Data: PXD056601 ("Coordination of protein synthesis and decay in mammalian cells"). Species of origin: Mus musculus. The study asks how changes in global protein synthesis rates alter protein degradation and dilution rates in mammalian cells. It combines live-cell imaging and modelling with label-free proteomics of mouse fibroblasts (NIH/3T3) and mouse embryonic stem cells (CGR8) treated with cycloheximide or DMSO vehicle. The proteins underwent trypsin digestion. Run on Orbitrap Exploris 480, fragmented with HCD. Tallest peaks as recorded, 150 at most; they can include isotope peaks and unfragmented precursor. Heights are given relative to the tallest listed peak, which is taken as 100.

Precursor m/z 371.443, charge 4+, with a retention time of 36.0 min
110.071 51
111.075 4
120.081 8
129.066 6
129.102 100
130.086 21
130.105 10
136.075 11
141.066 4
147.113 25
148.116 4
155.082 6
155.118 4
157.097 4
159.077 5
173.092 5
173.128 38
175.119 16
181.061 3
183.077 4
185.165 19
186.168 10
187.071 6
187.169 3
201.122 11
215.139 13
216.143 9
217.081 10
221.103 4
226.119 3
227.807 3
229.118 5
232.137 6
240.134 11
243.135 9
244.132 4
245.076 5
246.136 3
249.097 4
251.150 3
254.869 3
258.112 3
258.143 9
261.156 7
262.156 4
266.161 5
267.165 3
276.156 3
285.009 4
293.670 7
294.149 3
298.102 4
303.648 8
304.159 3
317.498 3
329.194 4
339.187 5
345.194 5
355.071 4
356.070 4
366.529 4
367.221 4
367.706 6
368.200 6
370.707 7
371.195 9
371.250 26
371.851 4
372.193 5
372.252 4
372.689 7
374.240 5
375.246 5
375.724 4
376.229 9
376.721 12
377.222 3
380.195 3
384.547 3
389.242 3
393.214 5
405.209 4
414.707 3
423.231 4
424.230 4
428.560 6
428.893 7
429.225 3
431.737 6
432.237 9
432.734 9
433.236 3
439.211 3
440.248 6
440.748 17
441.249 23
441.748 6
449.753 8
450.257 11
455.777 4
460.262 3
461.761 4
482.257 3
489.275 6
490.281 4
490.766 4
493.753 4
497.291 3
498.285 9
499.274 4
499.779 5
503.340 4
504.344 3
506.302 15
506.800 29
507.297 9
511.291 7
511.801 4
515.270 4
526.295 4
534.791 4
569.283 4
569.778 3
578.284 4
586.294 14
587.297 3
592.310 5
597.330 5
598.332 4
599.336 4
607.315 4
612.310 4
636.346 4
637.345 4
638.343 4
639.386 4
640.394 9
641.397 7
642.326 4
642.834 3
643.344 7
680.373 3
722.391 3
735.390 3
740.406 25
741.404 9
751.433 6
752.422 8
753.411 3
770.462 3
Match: VEADAEKPGPADRK
Certainty: 0.90
Competing matches: nothing close
Mods: none; Share of listed intensity explained: 23%; Cleavages seen: 9 of 13; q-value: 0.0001; Protein match: Rho guanine nucleotide exchange factor 1 (Arhgef1, Q61210); Location: 287-300; Protein's organism: Mus musculus; Neutral mass: 1481.743 Da
Ions assigned: {"147.11": "y1", "489.28": "y4", "293.67": "y5 2+", "643.34": "y6", "740.41": "y7", "499.27": "y9 2+", "534.79": "y10 2+", "592.31": "y11 2+", "229.12": "b2", "129.10": "y1-H2O", "130.09": "y1-NH3", "722.39": "y7-H2O", "490.77": "y9-NH3 2+", "201.12": "a2", "130.11": "y1-H2O iso1", "148.12": "y1 iso1", "490.28": "y4 iso1", "741.40": "y7 iso1"}